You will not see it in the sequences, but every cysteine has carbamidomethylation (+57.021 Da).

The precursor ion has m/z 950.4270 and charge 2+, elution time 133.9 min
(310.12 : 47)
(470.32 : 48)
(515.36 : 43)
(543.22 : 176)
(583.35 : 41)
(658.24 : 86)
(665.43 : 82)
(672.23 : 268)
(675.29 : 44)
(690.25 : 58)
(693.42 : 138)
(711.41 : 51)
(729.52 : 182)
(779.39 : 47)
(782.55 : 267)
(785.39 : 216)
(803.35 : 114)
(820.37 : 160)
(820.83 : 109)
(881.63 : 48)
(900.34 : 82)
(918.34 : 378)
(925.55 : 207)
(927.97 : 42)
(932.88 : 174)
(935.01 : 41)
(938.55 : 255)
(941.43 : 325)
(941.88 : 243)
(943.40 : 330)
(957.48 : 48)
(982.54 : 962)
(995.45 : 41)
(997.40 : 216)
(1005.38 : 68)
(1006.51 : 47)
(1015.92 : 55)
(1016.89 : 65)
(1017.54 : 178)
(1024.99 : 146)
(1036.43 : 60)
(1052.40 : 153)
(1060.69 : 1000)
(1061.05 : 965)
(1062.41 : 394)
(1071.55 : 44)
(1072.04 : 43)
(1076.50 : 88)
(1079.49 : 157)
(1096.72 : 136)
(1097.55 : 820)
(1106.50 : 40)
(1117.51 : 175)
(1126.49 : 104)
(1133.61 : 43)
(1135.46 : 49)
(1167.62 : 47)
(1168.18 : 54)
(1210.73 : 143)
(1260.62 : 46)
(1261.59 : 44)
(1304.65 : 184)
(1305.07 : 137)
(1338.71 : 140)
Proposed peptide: EMGGWEIDGPYNQLYK
Conf.: almost certain, 99%
Mods: none; Chemical formula: C86H122N20O27S; Precursor error: -6.0 ppm; Explained intensity: 38%; Bonds covered: 7 of 15; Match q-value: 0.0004; Species: Desulfococcus multivorans; Order not fixed by the main ion series: E1-M2, G3-E6, P10-Y11, N12-L14, Y15-K16
Ions assigned:
310.12 y2+
543.22 b5-H2O+
665.43 y5+
672.23 b6-H2O+
690.25 b6+
785.39 b7-H2O+
803.35 b7+
820.37 y14++
900.34 b8-H2O+
918.34 b8+
925.55 y7+
941.43 precursor-H2O++
957.48 b9-H2O+
982.54 y8+
1079.49 y9-H2O+
1097.55 y9+
1210.73 y10+

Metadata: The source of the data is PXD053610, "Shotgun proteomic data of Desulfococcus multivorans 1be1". Species: Desulfococcus multivorans DSM 2059. Experimental condition: strain: 1be1 (DSM 2059); material: cells; extract: whole-cell lysate, tryptic digest (soluble proteins, shotgun). Peptides were produced with trypsin as the protease. The instrument used was Bruker Daltonics amaZon series. The fragment scans are low resolution (about ±0.5 m/z).